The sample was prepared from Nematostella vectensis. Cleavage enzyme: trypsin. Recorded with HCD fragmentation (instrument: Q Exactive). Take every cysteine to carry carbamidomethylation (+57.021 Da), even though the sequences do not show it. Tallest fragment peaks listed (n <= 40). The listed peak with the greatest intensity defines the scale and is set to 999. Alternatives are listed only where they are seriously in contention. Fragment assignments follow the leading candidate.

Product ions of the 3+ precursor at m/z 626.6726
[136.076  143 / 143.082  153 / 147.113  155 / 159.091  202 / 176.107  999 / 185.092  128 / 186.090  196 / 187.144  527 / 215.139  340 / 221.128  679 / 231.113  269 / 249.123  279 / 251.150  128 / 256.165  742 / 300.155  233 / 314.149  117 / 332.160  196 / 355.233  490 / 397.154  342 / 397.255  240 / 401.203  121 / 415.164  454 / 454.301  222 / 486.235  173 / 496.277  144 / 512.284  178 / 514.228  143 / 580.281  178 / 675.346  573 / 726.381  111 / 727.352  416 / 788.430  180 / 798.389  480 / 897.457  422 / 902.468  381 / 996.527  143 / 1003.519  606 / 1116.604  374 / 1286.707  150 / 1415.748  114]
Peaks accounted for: 147.113 y1 | 397.255 y3 | 512.284 y4 | 675.346 y5 | 788.430 y6 | 902.468 y7 | 1003.519 y8 | 1116.604 y9 | 1286.707 y11 | 1415.748 y12 | 249.123 b2 | 231.113 b2-H2O | 332.160 b3-H2O | 221.128 a2 | 300.155 internal-LEG | 401.203 internal-TLEG | 136.076 imm. Y
Candidate peptides:
1) FTTLEGLLTNIYDHLK	high
Mods: none
Monoisotopic mass: 1876.9935 Da
Matched intensity: 40%
Protein match: Zinc finger ZPR1-type domain-containing protein (NEMVEDRAFT_v1g186301, A7S6J5)
Neutral mass: 1876.996 Da
Residues the ladder does not order: F1-T2, T3-L4, G6-L7, H14-L15